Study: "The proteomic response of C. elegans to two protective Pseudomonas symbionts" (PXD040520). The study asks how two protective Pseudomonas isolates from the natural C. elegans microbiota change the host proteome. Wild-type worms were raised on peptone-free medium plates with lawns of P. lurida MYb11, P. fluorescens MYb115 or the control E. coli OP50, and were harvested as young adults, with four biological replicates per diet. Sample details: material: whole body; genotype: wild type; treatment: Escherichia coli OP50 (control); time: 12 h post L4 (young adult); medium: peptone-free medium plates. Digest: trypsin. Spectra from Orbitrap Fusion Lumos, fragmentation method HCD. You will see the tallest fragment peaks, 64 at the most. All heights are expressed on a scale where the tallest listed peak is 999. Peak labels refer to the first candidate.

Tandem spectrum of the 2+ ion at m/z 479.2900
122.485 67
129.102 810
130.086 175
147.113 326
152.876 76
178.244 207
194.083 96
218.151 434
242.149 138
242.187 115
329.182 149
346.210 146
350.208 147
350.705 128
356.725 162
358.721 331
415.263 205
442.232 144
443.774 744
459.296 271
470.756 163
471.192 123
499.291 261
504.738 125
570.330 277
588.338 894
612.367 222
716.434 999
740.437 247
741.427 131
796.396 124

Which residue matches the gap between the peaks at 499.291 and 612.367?
The spacing comes out at 113.076. That corresponds to leucine or isoleucine (L/I), residue mass 113.084.

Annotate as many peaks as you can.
{"y_1+": 147.113, "y_2+": 218.151, "y_3+": 346.210, "y_4+": 459.296, "y_5+": 588.338, "y_6+": 716.434, "y_6++": 358.721, "y_7++": 415.263, "y_8++": 443.774, "b_3+": 242.149, "b_5+": 499.291, "b_6+": 612.367, "b_7+": 740.437, "y_1-H2O+": 129.102, "y_1-NH3+": 130.086, "y_3-NH3+": 329.182, "y_5-H2O+": 570.330, "y_6-NH3++": 350.208, "LK internal": 242.187, "ELQA internal": 442.232}

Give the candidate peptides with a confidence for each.
AGLKELQAK
Conf.: 99%

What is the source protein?
Small ribosomal subunit protein eS25 (rps-25, P52821), residues 82 to 90.

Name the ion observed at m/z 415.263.
Peak at m/z 415.263, assigned y_7++: the last 7 residues (LKELQAK), charge 2+.